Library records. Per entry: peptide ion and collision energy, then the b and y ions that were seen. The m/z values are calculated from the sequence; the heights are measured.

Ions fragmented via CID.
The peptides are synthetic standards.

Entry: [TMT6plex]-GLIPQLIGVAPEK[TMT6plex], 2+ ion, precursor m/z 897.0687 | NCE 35
287.192 10 b1+
376.276 11 y1+
400.276 37 b2+
505.318 2 y2+
513.360 71 b3+
602.371 50 y3+
640.892 2 y10++
673.408 35 y4+
738.471 9 b5+
772.477 6 y5+
829.498 40 y6+
851.555 16 b6+
942.582 15 y7+
964.639 25 b7+
1021.661 8 b8+
1055.666 7 y8+
1120.729 22 b9+
1183.725 2 y9+
1191.766 24 b10+
1280.778 100 y10+
1393.862 4 y11+
1417.862 4 b12+

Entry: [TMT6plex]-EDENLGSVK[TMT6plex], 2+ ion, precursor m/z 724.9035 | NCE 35
359.213 23 b1+
376.276 58 y1+
474.240 100 b2+
475.344 36 y2+
562.376 18 y3+
603.282 35 b3+
619.398 68 y4+
717.325 16 b4+
732.482 18 y5+
830.409 41 b5+
846.525 36 y6+
887.431 19 b6+
974.463 25 b7+
975.567 77 y7+
1073.531 25 b8+
1090.594 25 y8+

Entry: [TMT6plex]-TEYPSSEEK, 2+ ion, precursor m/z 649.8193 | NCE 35
246.619 1 y4++
276.155 18 y2+
290.135 2 y5++
331.218 11 b1+
405.198 12 y3+
420.193 2 y7++
460.260 31 b2+
484.714 2 y8++
492.230 19 y4+
579.262 33 y5+
623.324 100 b3+
676.315 17 y6+
720.377 12 b4+
807.409 27 b5+
839.378 23 y7+
894.441 20 b6+
968.421 4 y8+
1023.483 72 b7+
1152.526 39 b8+

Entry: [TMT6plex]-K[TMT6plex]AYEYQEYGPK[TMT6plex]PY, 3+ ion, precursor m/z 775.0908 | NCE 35
279.134 7 y2+
294.218 2 b1++
329.736 3 b2++
367.226 1 y4++
411.268 6 b3++
475.789 28 b4++
477.268 3 y6++
557.321 19 b5++
587.428 4 b1+
621.350 60 b6++
636.392 3 y3+
658.465 2 b2+
685.871 100 b7++
733.445 29 y4+
767.403 5 b8++
790.466 43 y5+
795.914 50 b9++
821.529 3 b3+
844.440 2 b10++
950.571 9 b4+
953.529 31 y6+
1023.069 16 b11++
1082.572 20 y7+
1113.635 8 b5+
1210.631 4 y8+
1241.693 4 b6+
1370.736 6 b7+
1373.694 4 y9+
1533.799 3 b8+
1590.820 3 b9+

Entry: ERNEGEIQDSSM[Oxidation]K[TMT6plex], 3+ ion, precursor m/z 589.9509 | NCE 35
262.159 14 y2++
286.151 3 b2+
305.675 31 y3++
349.191 31 y4++
358.154 14 b6++
376.276 100 y1+
400.194 10 b3+
406.705 31 y5++
414.696 24 b7++
470.734 69 y6++
478.725 48 b8++
523.311 100 y2+
527.276 79 y7++
529.237 24 b4+
536.239 76 b9++
579.755 69 b10++
610.343 55 y3+
620.308 14 y9++
623.271 41 b11++
684.829 3 y10++
696.788 14 b12++
697.375 86 y4+
715.301 59 b6+
741.851 10 y11++
812.402 59 y5+
828.385 55 b7+
940.461 10 y6+
956.443 24 b8+
1053.545 3 y7+
1071.470 17 b9+
1158.502 10 b10+

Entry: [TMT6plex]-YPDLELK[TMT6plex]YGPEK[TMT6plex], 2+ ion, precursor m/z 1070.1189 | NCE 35
376.276 14 y1+
393.234 19 b1+
490.286 1 b2+
505.318 1 y2+
590.361 4 y6++
602.371 12 y3+
605.313 49 b3+
646.903 11 y7++
659.393 32 y4+
711.424 3 y8++
718.397 6 b4+
740.926 3 b8++
767.966 60 y9++
769.437 6 b9++
817.963 2 b10++
822.456 38 y5+
825.479 1 y10++
847.440 23 b5+
874.006 100 y11++
882.485 15 b11++
960.524 10 b6+
1179.714 20 y6+
1292.798 24 y7+
1317.782 25 b7+
1421.840 9 y8+
1480.845 16 b8+
1534.925 43 y9+
1537.867 11 b9+
1649.951 2 y10+
1747.004 39 y11+
1763.962 9 b11+

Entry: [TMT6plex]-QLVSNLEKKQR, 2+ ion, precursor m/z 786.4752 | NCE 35
358.229 76 b1+
431.272 2 y3+
458.272 20 y7++
471.313 100 b2+
570.381 67 b3+
571.343 10 b8++
699.419 69 b10++
771.456 6 b5+
1002.569 79 y8+
1101.637 94 y9+
1214.722 43 y10+
1397.831 8 b10+

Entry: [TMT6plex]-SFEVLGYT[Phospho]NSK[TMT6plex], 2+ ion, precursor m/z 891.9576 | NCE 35
317.202 69 b1+
376.276 40 y1+
463.308 16 y2+
464.271 13 b2+
489.728 8 y6++
546.270 5 y7++
577.351 73 y3+
593.313 67 b3+
595.805 3 y8++
660.326 38 y9++
692.382 70 b4+
733.860 11 y10++
758.365 19 y4+
805.466 100 b5+
862.487 47 b6+
921.428 5 y5+
978.450 34 y6+
1025.551 35 b7+
1091.534 31 y7+
1190.602 18 y8+
1206.565 3 b8+
1319.645 2 y9+
1320.607 5 b9+
1407.640 9 b10+
1466.713 3 y10+

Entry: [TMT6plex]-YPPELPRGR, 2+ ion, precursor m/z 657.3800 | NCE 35
232.140 2 y2+
299.693 2 y5++
364.214 3 y6++
393.234 82 b1+
412.741 5 y7++
461.267 53 y8++
485.294 6 y4+
490.286 3 b2+
541.813 6 b7++
570.324 8 b8++
587.339 1 b3+
598.378 33 y5+
716.382 29 b4+
727.421 3 y6+
824.474 8 y7+
829.466 8 b5+
921.526 100 y8+
1082.620 4 b7+
1139.641 4 b8+

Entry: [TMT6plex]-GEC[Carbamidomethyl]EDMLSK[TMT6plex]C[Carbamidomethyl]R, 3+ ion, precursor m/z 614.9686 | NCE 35
390.223 2 y4++
416.234 4 b2+
446.765 2 y5++
512.286 100 y6++
569.799 13 y7++
576.265 3 b3+
705.307 7 b4+
714.336 7 y9++
754.878 6 b9++
778.857 1 y10++
779.440 4 y4+
820.334 48 b5+
834.893 10 b10++
951.375 5 b6+
1023.564 1 y6+
1064.459 1 b7+

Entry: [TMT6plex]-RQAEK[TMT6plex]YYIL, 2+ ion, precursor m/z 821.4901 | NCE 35
386.271 6 b1+
514.330 2 b2+
536.337 8 b5++
585.367 3 b3+
617.869 31 b6++
699.401 88 b7++
714.410 16 b4+
755.943 100 b8++
928.570 15 y5+
1057.613 2 y6+
1128.650 3 y7+
1234.731 2 b6+
1256.709 7 y8+
1397.794 2 b7+